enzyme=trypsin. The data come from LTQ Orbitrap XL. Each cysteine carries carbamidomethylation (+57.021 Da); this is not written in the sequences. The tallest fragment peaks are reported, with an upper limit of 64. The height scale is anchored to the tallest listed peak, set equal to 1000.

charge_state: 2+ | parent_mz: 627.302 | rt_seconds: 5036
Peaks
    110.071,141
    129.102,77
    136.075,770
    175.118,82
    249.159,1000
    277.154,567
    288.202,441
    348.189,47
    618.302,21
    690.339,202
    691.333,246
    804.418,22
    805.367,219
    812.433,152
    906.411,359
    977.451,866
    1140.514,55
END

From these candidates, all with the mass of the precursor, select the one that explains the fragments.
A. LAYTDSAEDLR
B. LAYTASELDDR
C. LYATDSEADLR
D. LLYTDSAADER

C, LYATDSEADLR. The matched b and y ions number 7 for A, 5 for B, 9 for C and 2 for D.

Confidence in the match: confident
Fragment matches:
- 136.075: immonium Y
- 175.118: y1
- 249.159: a2
- 277.154: b2
- 288.202: y2
- 348.189: b3
- 618.302: precursor-H2O++
- 690.339: y6
- 805.367: y7
- 906.411: y8
- 977.451: y9
- 1140.514: y10